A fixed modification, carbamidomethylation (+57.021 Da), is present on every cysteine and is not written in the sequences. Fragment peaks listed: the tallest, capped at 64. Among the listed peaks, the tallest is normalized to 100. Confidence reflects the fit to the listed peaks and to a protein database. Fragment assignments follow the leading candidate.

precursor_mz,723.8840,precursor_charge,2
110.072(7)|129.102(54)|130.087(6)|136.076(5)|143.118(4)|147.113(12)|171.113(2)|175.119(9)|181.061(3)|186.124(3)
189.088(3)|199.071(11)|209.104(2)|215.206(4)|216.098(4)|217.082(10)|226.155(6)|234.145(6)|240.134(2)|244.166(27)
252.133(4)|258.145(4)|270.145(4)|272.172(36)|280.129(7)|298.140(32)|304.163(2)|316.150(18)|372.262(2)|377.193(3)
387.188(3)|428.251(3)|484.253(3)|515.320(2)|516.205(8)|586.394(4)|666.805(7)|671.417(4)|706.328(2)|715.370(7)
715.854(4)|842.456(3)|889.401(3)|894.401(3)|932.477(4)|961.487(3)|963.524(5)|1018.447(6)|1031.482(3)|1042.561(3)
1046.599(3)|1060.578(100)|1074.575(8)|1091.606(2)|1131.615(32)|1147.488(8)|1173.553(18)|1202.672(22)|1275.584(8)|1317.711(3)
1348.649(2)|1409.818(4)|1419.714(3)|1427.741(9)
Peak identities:
147.113 y1
234.145 y2
515.320 y5
671.417 y6
963.524 y8
1060.578 y9
1131.615 y10
1317.711 y12
217.082 b2
316.150 b3
387.188 b4
129.102 y1-H2O
130.087 y1-NH3
1042.561 y9-H2O
199.071 b2-H2O
298.140 b3-H2O
189.088 a2
715.370 precursor-NH3++
143.118 int(VA-CO)
171.113 int(VA)
240.134 int(SVA-H2O)
258.145 int(SVA)
136.076 Y immonium
Match: ESVAPYERPALSK
Posterior probability: 0.99
Other contenders: none
Modified residues: none; Molecular formula: C64H103N17O21; Theoretical neutral mass: 1445.7514 Da; Bonds covered: 9 of 12; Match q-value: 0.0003

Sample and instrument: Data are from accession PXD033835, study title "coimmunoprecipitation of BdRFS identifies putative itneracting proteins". The sample was obtained from Brachypodium distachyon. Recorded for this sample: material: leaf; health: healthy; extract: co-immunoprecipitation eluate, in-gel trypsin digest. Enzyme used for proteolysis: trypsin. Spectra were acquired on Q Exactive HF. The peak lists were processed by MaxQuant, which moves fragments of known charge to their 1+ m/z.